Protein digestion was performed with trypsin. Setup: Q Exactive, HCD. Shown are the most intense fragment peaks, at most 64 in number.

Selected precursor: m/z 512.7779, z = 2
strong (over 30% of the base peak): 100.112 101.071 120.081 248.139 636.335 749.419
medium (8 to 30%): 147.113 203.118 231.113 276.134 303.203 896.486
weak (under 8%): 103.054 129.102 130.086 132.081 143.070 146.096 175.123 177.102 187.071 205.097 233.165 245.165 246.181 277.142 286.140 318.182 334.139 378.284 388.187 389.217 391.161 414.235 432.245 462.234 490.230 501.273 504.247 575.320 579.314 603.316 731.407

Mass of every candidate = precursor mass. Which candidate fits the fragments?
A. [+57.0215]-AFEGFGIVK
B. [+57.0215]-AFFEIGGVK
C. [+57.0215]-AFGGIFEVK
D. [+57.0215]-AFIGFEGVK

D ([+57.0215]-AFIGFEGVK).

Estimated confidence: 85%
Ions assigned: a1 101.071 | imm(F) 120.081 | y1-H2O 129.102 | y1-NH3 130.086 | y1 147.113 | internal GF-CO 177.102 | internal EG 187.071 | internal GF 205.097 | y2 246.181 | a2 248.139 | b2 276.134 | internal EGV 286.140 | y3 303.203 | internal FIG 318.182 | internal GFE 334.139 | b3 389.217 | internal GFEG 391.161 | y4-H2O 414.235 | y4 432.245 | y5 579.314 | y6 636.335 | y7-H2O 731.407 | y7 749.419 | y8 896.486